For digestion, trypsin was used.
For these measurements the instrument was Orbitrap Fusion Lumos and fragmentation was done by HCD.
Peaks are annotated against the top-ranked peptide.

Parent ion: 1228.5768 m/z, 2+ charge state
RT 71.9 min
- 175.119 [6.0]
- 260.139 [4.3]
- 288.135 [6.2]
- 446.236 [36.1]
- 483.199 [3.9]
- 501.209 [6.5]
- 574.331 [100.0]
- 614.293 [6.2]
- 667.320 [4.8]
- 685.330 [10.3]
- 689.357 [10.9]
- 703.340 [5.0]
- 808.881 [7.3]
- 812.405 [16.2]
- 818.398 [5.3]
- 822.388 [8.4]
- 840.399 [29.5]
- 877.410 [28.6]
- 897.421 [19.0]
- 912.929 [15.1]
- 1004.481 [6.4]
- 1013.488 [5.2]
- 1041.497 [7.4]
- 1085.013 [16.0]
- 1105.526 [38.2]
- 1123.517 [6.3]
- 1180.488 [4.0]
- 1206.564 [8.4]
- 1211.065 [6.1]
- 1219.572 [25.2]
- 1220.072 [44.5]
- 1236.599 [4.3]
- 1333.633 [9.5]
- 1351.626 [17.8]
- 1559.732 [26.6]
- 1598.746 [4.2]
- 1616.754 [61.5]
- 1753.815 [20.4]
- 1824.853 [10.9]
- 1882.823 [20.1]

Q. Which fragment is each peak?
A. 175.119 = y1, 446.236 = y4, 574.331 = y5, 689.357 = y6, 818.398 = y7, 1004.481 = y8, 1105.526 = y9, 1333.633 = y11, 667.320 = y11++, 1559.732 = y13, 1616.754 = y14, 808.881 = y14++, 1753.815 = y15, 877.410 = y15++, 1824.853 = y16, 912.929 = y16++, 1041.497 = y19++, 1085.013 = y20++, 288.135 = b2, 703.340 = b7, 840.399 = b8, 897.421 = b9, 1123.517 = b11, 1236.599 = b12, 1351.626 = b13, 1882.823 = b17, 1598.746 = y14-H2O, 501.209 = b5-H2O, 614.293 = b6-H2O, 685.330 = b7-H2O, 822.388 = b8-H2O, 260.139 = a2, 812.405 = a8, 1219.572 = prec-H2O++, 1220.072 = prec-NH3++

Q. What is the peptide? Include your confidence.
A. TWSGSIAHGPELDTWEDKPSSR
Assignment confidence: firm